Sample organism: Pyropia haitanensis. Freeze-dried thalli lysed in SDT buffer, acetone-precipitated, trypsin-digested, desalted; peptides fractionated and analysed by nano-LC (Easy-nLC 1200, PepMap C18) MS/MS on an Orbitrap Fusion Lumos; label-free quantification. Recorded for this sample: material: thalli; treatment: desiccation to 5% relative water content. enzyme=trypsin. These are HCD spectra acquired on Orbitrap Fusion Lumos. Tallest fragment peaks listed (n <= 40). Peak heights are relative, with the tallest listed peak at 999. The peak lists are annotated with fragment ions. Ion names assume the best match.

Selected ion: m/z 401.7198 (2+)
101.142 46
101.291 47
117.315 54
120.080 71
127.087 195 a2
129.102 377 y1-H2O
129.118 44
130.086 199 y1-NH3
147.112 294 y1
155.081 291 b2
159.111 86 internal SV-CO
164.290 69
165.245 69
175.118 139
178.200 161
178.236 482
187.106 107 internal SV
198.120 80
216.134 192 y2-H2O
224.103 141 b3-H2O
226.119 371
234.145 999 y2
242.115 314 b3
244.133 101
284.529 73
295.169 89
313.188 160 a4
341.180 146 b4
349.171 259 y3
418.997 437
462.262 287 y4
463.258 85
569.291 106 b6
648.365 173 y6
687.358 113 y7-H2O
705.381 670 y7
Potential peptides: {"PGSVLDSK": "confident"}
Modifications: none
Precursor error: +2.3 ppm
Share of listed intensity explained: 68%
Backbone bonds with an ion: 7 of 7
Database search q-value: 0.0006
Observed mass: 801.425 Da
Cleavage: one end was not made by the enzyme
Stretches of unproven order: none